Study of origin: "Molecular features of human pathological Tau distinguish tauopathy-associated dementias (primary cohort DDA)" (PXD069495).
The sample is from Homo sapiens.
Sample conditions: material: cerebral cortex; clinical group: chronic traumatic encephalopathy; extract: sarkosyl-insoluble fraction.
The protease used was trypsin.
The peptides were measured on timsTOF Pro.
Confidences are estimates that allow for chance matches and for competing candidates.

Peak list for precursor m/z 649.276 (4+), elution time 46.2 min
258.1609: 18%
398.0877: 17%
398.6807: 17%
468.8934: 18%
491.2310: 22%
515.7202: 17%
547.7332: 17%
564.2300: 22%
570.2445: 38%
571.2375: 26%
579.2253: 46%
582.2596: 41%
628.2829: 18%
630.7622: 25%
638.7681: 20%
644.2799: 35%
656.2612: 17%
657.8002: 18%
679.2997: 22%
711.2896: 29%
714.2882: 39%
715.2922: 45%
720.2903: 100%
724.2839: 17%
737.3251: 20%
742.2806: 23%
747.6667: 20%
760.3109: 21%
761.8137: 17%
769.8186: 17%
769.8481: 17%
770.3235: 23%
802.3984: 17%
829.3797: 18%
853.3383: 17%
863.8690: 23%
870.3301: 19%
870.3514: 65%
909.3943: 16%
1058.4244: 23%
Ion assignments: 491.23 [y4]; 547.73 [y9++]; 579.23 [b5]; 628.28 [y5]; 711.29 [y12-H2O++]; 714.29 [a6]; 720.29 [y12++]; 724.28 [b6-H2O]; 742.28 [b6]; 769.82 [y13++]; 770.32 [y13++ iso1]; 870.35 [b7]
Candidate: SPC(+71.04)YGYQWVSEEHEEAHHTAY
Posterior probability: 0.90
Elemental formula: C115H152N30O38S; Theoretical neutral mass: 2593.0605 Da; Matched intensity: 40%; Bond coverage: 8 of 20; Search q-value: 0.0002; Source protein: Alpha-2-macroglobulin (A2M, P01023); Location: 429-449; Species: Homo sapiens; Specificity: one end was not made by the enzyme